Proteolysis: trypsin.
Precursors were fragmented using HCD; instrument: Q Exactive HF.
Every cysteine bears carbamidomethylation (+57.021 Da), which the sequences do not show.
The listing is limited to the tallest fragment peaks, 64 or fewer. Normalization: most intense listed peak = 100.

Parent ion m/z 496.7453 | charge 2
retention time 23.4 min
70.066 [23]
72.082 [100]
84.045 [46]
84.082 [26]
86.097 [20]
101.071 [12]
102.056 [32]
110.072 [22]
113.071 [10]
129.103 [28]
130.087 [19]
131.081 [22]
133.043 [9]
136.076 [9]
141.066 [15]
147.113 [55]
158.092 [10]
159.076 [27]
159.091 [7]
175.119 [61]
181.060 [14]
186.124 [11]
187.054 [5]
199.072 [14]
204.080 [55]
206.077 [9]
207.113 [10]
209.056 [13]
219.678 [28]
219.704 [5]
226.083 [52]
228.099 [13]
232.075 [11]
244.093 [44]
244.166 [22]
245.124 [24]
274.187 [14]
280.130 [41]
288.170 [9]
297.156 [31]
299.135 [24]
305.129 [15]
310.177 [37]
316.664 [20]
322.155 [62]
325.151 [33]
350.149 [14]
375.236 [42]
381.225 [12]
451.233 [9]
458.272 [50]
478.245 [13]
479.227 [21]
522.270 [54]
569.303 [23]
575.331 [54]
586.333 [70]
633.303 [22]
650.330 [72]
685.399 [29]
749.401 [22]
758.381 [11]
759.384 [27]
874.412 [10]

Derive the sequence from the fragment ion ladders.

For the precursor at m/z 496.7453 in charge state 2+, the neutral mass is 991.476 Da.

From the C-terminus, the y series, with water plus one proton (19.018) as its origin:
y1 175.119: +156.101 = R
y2 274.187: +99.068 = V
y3 375.236: +101.049 = T
y4 522.270: +147.034 = M(+15.99)
y5 650.330: +128.060 = Q
y6 749.401: +99.071 = V
Subtract the last y ion from the whole peptide (MH+): 243.08 = a gap that fits D + Q, or E + N, or G + W (order open)

What the steps support is <243.08>VQM(ox)TVR; they leave the rest open.

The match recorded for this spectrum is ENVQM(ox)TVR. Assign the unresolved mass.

EN weighs 243.086, for the gap of 243.08.
The peptide's calculated mass is 991.476 Da.

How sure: 99%
Peak identities: y1 175.119 | y2 274.187 | y3 375.236 | y4 522.270 | y5 650.330 | y6 749.401 | b2 244.093 | y1-NH3 158.092 | y4-CH4SO 458.272 | y5-CH4SO 586.333 | y5-NH3 633.303 | y5-H2O 2+ 316.664 | y6-CH4SO 685.399 | b2-H2O 226.083 | b3-H2O 325.151 | a1 102.056 | Imm-V 72.082 | Imm-E-H2O 84.045 | Imm-Q 101.071